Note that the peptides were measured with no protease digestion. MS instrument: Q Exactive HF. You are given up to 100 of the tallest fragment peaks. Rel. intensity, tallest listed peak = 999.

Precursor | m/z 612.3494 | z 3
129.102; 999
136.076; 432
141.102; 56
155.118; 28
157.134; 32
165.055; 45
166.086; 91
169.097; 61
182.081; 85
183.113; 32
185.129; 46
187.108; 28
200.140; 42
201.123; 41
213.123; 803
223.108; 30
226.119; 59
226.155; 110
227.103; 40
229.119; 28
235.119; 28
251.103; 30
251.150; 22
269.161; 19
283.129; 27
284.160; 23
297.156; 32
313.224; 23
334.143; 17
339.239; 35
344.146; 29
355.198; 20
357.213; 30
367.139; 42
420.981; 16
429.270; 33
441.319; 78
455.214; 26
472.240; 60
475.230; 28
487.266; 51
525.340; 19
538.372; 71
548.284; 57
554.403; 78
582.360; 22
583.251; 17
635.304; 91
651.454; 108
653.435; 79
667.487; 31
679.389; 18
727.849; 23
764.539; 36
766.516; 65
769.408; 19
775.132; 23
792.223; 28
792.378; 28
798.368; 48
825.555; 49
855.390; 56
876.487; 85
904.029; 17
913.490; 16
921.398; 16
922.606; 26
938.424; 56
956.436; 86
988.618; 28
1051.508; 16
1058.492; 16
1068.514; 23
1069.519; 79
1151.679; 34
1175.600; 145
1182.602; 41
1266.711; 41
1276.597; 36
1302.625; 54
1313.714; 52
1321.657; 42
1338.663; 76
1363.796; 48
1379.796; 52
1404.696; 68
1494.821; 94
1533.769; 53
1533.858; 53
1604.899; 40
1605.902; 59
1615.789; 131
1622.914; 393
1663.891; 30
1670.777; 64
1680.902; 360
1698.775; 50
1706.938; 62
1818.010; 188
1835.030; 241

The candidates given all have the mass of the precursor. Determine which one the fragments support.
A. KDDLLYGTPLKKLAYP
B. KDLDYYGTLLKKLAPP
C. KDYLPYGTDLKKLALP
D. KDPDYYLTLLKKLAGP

Option B. Counting the matched b and y ions gives 3 for A, 16 for B, 1 for C and 2 for D.

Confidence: 99%
Matched peaks: y2+ at 213.123, Y immonium at 136.076, b14+ at 1622.914, parent+ at 1835.030, b5+ at 635.304, b8+ at 956.436, y6+ at 653.435, b9+ at 1069.519, int. KKLA at 441.319, y7+ at 766.516, y15+ at 1706.938, b4+ at 472.240, b14-NH3+ at 1605.902, b2-H2O+ at 226.119, b7+ at 855.390, b8-H2O+ at 938.424, b13-H2O+ at 1533.858, y12+ at 1363.796, b6+ at 798.368, b10+ at 1182.602, b2-NH3+ at 227.103, b14-H2O+ at 1604.899, b3+ at 357.213, int. DLD at 344.146, b4-NH3+ at 455.214, y3+ at 284.160, int. KLA at 313.224, y5+ at 525.340, b9-H2O+ at 1051.508
Likely co-fragmented peptide: NPKFASEFFPHVVDVT, charge 3, m/z 611.98; its peaks: b4+ at 487.266, b9+ at 1068.514, b11+ at 1302.625, b14+ at 1615.789